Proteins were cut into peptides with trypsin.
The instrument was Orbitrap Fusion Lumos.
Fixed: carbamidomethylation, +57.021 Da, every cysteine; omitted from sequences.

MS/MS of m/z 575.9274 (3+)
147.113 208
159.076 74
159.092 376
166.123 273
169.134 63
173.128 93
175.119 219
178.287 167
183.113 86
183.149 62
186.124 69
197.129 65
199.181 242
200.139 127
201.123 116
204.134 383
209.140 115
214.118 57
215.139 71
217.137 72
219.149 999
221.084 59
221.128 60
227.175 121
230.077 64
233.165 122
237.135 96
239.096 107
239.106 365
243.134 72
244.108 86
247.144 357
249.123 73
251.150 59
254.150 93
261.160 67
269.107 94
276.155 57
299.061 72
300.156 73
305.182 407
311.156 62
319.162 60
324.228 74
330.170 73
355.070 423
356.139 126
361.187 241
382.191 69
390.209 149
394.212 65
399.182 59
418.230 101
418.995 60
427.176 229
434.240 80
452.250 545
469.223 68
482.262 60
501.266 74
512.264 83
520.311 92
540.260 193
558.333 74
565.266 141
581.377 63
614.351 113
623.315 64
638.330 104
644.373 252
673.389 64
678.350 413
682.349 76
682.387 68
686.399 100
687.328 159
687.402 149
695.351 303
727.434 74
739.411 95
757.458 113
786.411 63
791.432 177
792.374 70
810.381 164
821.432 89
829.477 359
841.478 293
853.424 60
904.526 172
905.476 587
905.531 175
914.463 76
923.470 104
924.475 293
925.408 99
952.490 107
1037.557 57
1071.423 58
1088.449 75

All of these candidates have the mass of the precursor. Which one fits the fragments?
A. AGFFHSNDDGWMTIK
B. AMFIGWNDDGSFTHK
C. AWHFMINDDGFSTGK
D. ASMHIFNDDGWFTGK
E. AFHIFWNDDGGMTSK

Chosen: D (ASMHIFNDDGWFTGK).

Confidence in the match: 99%
What each peak is: 147.11 is y1 | 159.08 is b2 | 159.09 is immonium W | 186.12 is y2-H2O | 204.13 is y2 | 305.18 is y3 | 311.16 is y5-NH3^2+ | 356.14 is int(SMH) | 382.19 is int(MHI) | 399.18 is a4 | 427.18 is b4 | 434.24 is y4-H2O | 452.25 is y4 | 469.22 is int(SMHI) | 512.26 is a5 | 540.26 is b5 | 638.33 is y5 | 687.33 is b6 | 695.35 is y6 | 792.37 is y7-H2O | 810.38 is y7 | 925.41 is y8 | 1071.42 is b10-NH3 | 1088.45 is b10